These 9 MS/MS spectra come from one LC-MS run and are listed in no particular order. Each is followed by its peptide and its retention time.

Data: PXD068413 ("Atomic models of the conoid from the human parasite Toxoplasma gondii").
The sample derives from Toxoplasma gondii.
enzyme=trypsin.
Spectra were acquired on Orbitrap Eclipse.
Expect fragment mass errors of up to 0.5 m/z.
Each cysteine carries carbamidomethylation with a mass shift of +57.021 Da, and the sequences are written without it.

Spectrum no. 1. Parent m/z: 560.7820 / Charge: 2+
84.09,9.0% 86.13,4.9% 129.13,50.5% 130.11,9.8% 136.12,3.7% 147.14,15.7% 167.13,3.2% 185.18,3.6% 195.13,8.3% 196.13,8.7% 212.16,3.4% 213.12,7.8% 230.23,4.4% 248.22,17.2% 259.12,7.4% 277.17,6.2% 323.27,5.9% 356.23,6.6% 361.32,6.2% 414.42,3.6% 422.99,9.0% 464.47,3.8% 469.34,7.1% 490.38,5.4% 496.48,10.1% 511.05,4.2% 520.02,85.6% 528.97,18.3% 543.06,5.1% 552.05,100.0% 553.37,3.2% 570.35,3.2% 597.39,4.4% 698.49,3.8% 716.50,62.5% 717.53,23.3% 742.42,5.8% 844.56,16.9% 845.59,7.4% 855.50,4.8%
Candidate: EM[+15.9949]KPEEITK
P(correct): 0.99
Peak assignments: 86.13: imm L/I, 129.13: y1-H2O, 147.14: y1, 230.23: y2-H2O, 248.22: y2, 259.12: b2-H2O, 277.17: b2, 361.32: y3, 422.99: y7++, 490.38: y4, 496.48: y8++, 552.05: precursor-H2O++, 698.49: y6-H2O, 716.50: y6, 717.53: y6 iso1, 742.42: b6-H2O, 844.56: y7, 845.59: y7 iso1, 855.50: b7-H2O
RT (min): 12.4

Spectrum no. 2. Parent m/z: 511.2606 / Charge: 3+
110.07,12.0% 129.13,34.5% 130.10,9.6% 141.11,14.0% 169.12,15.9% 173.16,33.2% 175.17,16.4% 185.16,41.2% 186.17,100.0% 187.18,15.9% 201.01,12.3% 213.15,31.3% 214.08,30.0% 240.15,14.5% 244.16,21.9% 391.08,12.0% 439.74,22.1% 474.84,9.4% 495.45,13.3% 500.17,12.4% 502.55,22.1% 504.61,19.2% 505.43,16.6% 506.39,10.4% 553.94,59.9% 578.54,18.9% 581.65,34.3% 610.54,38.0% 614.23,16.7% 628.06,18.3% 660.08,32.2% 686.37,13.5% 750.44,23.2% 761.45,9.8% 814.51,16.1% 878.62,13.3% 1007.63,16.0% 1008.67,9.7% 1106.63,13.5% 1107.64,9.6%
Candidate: NVVIVEKDEDM[+15.9949]PK
P(correct): 0.99
Peak assignments: 129.13: y1-H2O, 186.17: a2, 244.16: y2, 391.08: y3, 439.74: y7++, 495.45: y8-H2O++, 504.61: y8++, 553.94: y9++, 610.54: y10++, 660.08: y11++, 750.44: y6, 878.62: y7, 1007.63: y8, 1008.67: y8 iso1, 1106.63: y9, 1107.64: y9 iso1
RT (min): 20.9

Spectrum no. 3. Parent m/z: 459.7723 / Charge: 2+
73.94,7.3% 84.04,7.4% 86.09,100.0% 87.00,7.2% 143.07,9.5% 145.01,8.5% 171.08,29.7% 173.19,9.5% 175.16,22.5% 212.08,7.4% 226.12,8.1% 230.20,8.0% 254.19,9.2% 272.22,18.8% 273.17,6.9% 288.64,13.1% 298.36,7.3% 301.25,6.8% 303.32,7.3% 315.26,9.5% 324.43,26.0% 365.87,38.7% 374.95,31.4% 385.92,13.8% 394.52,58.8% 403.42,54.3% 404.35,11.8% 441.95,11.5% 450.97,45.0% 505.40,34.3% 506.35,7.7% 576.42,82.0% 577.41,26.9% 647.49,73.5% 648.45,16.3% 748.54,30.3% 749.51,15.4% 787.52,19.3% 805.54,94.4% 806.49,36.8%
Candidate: IGTAATTKR
P(correct): 0.99
Peak assignments: 143.07: a2, 171.08: b2, 175.16: y1, 254.19: b3-H2O, 272.22: b3, 288.64: y5++, 303.32: y2, 315.26: a4 or y6-H2O++, 324.43: y6++, 374.95: y7++, 403.42: y8++, 404.35: y3, 450.97: precursor-H2O++, 505.40: y4, 506.35: y4 iso1, 576.42: y5, 577.41: y5 iso1, 647.49: y6, 648.45: y6 iso1, 748.54: y7, 749.51: y7 iso1, 787.52: y8-H2O, 805.54: y8, 806.49: y8 iso1
RT (min): 11.4

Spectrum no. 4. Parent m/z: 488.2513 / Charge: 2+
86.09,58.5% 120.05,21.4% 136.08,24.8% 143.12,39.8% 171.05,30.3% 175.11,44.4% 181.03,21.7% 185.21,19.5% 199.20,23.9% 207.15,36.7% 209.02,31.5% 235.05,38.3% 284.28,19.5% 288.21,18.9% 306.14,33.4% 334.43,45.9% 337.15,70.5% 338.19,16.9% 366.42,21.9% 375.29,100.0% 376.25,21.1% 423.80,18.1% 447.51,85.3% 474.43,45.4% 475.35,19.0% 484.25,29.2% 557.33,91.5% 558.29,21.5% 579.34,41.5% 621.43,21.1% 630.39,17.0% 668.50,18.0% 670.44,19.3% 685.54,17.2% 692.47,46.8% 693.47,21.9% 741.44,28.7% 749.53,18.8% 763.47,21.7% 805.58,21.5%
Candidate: EPQM[+15.9949]VSLR
P(correct): 0.99
Peak assignments: 86.09: imm L/I, 175.11: y1, 199.20: a2, 209.02: b2-H2O, 288.21: y2, 337.15: b3-H2O, 366.42: y6-H2O++, 375.29: y3, 376.25: y3 iso1, 423.80: y7++, 474.43: y4, 475.35: y4 iso1, 484.25: b4-H2O, 621.43: y5, 670.44: b6-H2O, 749.53: y6
RT (min): 18.3

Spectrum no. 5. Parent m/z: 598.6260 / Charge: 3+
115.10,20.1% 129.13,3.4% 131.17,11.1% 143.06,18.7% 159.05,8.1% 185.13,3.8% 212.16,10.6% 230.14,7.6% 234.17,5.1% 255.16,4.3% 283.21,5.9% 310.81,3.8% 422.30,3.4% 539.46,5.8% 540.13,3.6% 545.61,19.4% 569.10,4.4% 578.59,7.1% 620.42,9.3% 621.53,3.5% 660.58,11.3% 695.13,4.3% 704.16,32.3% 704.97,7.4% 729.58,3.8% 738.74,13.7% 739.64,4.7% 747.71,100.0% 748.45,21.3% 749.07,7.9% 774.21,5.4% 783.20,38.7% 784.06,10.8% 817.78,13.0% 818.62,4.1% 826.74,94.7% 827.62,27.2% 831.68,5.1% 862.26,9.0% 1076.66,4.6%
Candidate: AASASSSRPSANSPTSTSK
P(correct): 0.99
Peak assignments: 115.10: a2, 129.13: y1-H2O, 143.06: b2, 212.16: b3-H2O, 230.14: b3, 234.17: y2, 283.21: b4-H2O, 310.81: y6++, 422.30: y4, 620.42: y6, 621.53: y6 iso1, 660.58: y13++, 704.16: y14++, 738.74: y15-H2O++ or y15-NH3++, 747.71: y15++, 783.20: y16++, 817.78: y17-H2O++ or y17-NH3++, 826.74: y17++, 862.26: y18++, 1076.66: y11
RT (min): 11.5

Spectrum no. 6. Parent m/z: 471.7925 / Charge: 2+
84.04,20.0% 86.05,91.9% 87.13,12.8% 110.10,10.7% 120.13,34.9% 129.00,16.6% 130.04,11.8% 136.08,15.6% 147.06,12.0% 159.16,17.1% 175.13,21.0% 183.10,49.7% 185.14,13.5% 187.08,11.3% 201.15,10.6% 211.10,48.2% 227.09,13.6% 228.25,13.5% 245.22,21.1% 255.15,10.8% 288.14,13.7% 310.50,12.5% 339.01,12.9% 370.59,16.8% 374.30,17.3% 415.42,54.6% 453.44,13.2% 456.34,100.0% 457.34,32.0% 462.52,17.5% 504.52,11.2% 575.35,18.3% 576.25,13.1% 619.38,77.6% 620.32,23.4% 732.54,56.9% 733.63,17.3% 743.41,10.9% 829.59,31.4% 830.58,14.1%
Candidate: IPLYPAIR
P(correct): 0.99
Peak assignments: 136.08: imm Y, 175.13: y1, 183.10: a2, 211.10: b2, 288.14: y2, 310.50: y5++, 415.42: y7++, 456.34: y4, 457.34: y4 iso1, 619.38: y5, 620.32: y5 iso1, 732.54: y6, 733.63: y6 iso1, 829.59: y7, 830.58: y7 iso1
RT (min): 56.1

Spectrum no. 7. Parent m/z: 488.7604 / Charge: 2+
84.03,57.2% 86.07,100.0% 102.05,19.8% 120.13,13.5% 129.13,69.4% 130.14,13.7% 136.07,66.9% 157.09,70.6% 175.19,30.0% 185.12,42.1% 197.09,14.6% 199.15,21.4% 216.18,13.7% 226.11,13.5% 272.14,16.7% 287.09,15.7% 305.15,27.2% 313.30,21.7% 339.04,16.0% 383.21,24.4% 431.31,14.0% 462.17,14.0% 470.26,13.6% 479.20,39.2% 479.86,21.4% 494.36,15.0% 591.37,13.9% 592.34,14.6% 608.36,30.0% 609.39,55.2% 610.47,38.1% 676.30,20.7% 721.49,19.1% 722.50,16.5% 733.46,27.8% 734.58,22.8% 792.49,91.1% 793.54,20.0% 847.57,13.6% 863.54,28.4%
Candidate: LAAINDTMK
P(correct): 0.99
Peak assignments: 129.13: y1-H2O, 157.09: a2, 185.12: b2, 479.86: precursor-H2O++, 494.36: y4, 591.37: y5-NH3, 608.36: y5, 721.49: y6, 792.49: y7, 793.54: y7 iso1, 863.54: y8
RT (min): 27.1

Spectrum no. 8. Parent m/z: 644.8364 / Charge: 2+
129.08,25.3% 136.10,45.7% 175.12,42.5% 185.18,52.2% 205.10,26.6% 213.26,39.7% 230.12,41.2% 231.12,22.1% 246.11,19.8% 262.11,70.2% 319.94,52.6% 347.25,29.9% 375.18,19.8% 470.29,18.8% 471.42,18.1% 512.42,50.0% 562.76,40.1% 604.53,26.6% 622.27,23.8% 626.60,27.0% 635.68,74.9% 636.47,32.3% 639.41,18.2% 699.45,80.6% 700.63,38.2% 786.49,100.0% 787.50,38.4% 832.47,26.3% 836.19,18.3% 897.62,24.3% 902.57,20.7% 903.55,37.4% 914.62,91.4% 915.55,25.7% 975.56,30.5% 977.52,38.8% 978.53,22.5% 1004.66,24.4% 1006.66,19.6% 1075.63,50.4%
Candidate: FGGLQSPQEVAR
P(correct): 0.99
Peak assignments: 175.12: y1, 205.10: b2, 246.11: y2, 262.11: b3, 347.25: a4, 375.18: b4, 635.68: precursor-H2O++, 699.45: y6, 700.63: y6 iso1, 786.49: y7, 787.50: y7 iso1, 914.62: y8, 915.55: y8 iso1
RT (min): 40.2

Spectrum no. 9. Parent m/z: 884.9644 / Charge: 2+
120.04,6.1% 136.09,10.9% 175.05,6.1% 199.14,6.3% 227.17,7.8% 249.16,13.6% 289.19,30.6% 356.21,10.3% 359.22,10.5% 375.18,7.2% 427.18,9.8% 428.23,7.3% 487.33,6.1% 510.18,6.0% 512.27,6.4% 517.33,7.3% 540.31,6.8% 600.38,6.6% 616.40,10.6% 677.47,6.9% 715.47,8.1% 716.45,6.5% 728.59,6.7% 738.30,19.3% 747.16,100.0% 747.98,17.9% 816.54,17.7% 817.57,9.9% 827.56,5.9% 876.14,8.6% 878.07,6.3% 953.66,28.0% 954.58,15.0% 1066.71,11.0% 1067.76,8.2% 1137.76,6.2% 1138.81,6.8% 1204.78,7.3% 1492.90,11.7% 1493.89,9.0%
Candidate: YLPEEALHTVVIDNR
P(correct): 0.99
Peak assignments: 249.16: a2, 289.19: y2, 356.21: b3-H2O, 517.33: y4, 616.40: y5, 715.47: y6, 747.16: y13++, 816.54: y7 or b7, 876.14: precursor-H2O++, 953.66: y8 or b8, 1066.71: y9, 1067.76: y9 iso1, 1137.76: y10, 1492.90: y13, 1493.89: y13 iso1
RT (min): 65.7